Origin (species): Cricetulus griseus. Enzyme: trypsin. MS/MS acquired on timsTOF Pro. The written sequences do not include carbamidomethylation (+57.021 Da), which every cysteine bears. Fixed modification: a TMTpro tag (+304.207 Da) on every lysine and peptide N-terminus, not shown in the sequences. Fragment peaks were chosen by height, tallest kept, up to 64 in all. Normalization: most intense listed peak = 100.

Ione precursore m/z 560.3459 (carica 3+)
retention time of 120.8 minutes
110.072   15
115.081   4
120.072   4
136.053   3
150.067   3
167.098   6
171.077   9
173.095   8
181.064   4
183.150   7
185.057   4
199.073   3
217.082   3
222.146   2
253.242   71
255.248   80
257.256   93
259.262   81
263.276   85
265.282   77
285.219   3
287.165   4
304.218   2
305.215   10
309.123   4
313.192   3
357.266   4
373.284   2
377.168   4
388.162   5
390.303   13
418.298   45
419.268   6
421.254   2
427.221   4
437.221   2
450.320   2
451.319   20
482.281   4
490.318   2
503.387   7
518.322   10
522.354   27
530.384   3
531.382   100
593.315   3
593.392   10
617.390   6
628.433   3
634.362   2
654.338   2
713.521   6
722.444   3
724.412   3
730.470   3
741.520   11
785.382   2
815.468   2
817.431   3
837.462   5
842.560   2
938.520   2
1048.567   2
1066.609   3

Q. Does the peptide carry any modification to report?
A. None to report.

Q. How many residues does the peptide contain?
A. The peptide has 10 residues.

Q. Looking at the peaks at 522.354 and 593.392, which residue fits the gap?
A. Measured gap 71.038 versus residue mass 71.037: a match to alanine (A).

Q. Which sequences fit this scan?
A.
1) LLPLTDEAAK, confident, 99%

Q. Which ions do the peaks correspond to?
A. 451.319 = y1, 522.354 = y2, 593.392 = y3, 837.462 = y5, 938.520 = y6, 418.298 = b1, 531.382 = b2, 628.433 = b3, 741.520 = b4, 842.560 = b5, 390.303 = a1, 503.387 = a2, 713.521 = a4, 427.221 = internal PLTD, 305.215 = whole tag

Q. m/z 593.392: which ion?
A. m/z 593.392, ion y3, the last 3 residues (AAK), charge 1+.

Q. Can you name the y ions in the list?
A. y1, y2, y3, y5 and y6.

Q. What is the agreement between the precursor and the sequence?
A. The calculated value is m/z 560.3460, and the resulting error is -0.2 ppm.